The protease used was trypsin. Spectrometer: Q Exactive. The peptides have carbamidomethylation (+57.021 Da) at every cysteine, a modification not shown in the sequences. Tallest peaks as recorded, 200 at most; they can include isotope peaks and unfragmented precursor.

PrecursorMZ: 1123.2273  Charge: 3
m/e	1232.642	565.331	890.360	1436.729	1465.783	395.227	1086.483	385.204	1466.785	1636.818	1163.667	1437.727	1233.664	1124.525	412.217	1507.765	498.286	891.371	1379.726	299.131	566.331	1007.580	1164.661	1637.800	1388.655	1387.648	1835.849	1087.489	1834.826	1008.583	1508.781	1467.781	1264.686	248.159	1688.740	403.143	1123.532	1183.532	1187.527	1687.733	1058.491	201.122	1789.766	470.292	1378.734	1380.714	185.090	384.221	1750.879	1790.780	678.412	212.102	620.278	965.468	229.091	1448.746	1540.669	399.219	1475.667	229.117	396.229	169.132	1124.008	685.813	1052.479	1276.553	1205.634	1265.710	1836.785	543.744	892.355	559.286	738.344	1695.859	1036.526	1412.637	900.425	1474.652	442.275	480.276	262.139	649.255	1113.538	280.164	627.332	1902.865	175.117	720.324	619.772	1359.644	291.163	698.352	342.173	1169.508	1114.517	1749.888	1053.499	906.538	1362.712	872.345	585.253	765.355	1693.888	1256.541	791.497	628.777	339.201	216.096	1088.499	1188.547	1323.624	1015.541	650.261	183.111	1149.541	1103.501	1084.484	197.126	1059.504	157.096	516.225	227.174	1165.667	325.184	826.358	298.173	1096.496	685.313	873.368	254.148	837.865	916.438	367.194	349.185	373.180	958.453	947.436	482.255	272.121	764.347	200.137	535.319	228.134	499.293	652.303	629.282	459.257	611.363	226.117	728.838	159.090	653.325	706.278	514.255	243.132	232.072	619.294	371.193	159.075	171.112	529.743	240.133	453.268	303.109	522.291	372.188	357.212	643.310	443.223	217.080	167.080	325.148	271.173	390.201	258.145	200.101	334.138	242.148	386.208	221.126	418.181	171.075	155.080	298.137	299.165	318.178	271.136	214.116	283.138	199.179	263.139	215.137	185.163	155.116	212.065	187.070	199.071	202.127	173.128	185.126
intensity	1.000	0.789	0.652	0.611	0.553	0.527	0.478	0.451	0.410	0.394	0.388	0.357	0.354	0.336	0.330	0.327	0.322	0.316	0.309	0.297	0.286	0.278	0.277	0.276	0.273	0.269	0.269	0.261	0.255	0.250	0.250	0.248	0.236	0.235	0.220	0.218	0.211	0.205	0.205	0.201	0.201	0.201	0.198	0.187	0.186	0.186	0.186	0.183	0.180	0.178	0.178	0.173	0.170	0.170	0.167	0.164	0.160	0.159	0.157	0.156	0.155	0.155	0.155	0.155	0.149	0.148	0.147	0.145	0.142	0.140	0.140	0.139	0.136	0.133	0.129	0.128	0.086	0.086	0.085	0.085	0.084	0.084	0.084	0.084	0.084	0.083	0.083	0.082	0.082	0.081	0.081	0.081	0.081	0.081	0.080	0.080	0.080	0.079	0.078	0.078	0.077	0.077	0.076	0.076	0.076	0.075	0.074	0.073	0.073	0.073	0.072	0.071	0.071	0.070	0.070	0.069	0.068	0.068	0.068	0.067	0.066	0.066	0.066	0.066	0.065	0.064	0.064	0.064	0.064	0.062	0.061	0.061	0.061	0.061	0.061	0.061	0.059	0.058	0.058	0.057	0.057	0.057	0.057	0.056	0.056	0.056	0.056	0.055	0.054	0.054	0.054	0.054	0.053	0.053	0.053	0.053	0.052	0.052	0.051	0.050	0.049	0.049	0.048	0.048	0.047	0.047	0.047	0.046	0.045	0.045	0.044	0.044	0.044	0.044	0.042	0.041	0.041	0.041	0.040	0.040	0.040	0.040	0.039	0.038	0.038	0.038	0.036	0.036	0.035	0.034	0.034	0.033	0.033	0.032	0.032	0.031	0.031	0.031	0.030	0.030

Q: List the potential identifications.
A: RTDM[Oxidation]EGPSPVTSLSAEDISNTGVTDLIGLFTK
Estimated confidence: confident

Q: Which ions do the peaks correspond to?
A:
mz,ion
248.16,y2
395.23,y3
565.33,y5
678.41,y6
791.50,y7
1007.58,y9
1163.67,y11
1378.73,y13
1465.78,y14
1693.89,y16
373.18,b3
649.26,b5
706.28,b6
890.36,b8
1086.48,b10
543.74,b10 2+
1187.53,b11
1387.65,b13
1789.77,b17
1902.87,b18
1052.48,b20 2+
1448.75,y14-NH3
826.36,b8-CH4SO
872.35,b8-H2O
1123.53,b11-CH4SO
1169.51,b11-H2O
1256.54,b12-H2O
628.78,b12-H2O 2+
685.31,b13-H2O 2+
685.81,b13-NH3 2+
728.84,b14-H2O 2+
764.35,b15-H2O 2+
1058.49,a10
1359.64,a13
240.13,internal TGV-H2O
258.15,internal TGV
280.16,internal PVT-H2O
298.17,internal PVT
318.18,internal GLF
372.19,internal NTGV
385.20,internal SPVT
399.22,internal DLIG
403.14,internal SAED
482.26,internal PSPVT
498.29,internal PVTSL
386.21,internal SPVT M+1
396.23,y3 M+1
499.29,internal PVTSL M+1
566.33,y5 M+1
629.28,b12-H2O 2+ M+1
650.26,b5 M+1
891.37,b8 M+1
1008.58,y9 M+1
1059.50,a10 M+1
1087.49,b10 M+1
1088.50,b10 M+2
1164.66,y11 M+1
1165.67,y11 M+2
1379.73,y13 M+1
1388.66,b13 M+1
1466.79,y14 M+1
1467.78,y14 M+2
1790.78,b17 M+1

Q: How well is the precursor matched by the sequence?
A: Theoretical m/z = 1123.2240, thus error = +3.0 ppm.

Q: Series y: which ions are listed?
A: y2, y3, y5, y6, y7, y9, y11, y13, y14 and y16.

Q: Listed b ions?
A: b3, b5, b6, b8, b10, b11, b13, b17, b18 and b20.

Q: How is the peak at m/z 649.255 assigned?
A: The peak at m/z 649.255 belongs to b5, i.e. the first 5 residues (RTDME), charge 1+.